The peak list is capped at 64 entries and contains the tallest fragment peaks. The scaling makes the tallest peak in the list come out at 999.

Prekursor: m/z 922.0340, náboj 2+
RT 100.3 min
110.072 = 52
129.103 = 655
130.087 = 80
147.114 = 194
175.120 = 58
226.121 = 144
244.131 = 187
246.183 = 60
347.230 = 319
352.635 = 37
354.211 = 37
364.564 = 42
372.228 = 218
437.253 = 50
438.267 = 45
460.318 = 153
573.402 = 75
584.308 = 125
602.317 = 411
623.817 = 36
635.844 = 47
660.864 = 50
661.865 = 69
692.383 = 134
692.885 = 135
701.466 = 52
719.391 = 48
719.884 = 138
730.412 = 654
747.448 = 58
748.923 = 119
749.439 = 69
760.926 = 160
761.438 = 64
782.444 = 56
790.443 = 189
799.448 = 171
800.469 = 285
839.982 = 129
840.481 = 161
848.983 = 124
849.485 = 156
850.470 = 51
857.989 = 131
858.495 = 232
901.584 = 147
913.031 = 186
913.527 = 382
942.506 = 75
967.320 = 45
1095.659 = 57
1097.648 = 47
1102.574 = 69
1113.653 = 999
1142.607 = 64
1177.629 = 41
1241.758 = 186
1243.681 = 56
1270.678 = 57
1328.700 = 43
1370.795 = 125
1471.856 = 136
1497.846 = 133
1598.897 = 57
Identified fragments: 129.103 y1-H2O | 130.087 y1-NH3 | 147.114 y1 | 226.121 b2-H2O | 244.131 b2 | 246.183 y2 | 347.230 y3 | 354.211 b3-H2O | 372.228 b3 | 460.318 y4 | 573.402 y5 | 584.308 b5-H2O | 602.317 b5 | 635.844 b11++ | 692.383 b12++ | 692.885 b12++ 13C | 701.466 y6 | 730.412 b6 | 748.923 b13++ | 790.443 b14-H2O++ | 799.448 b14++ | 800.469 y14++ | 839.982 b15-H2O++ | 840.481 b15-NH3++ | 848.983 b15++ | 849.485 y15-NH3++ | 857.989 y15++ | 858.495 y15++ 13C | 901.584 y8 | 913.031 parent-H2O++ | 913.527 parent-NH3++ | 942.506 b8 | 1095.659 y10-H2O | 1113.653 y10 | 1142.607 b10 | 1241.758 y11 | 1270.678 b11 | 1370.795 y12 | 1471.856 y13
Sequence: KDKTEKPDTVQLLTVK
ID confidence: 0.99
Next best: none in contention
PTMs: none | Molecular formula: C81H143N21O27 | Monoisotopic mass: 1842.0462 Da | Precursor error: +3.9 ppm | Protein's organism: Homo sapiens | Measured neutral mass: 1842.053 Da | Order taken from the database: P7-D8, T9-V10

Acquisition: In terms of species, the sample is from Homo sapiens. enzyme=trypsin. Fragmentation was done with HCD.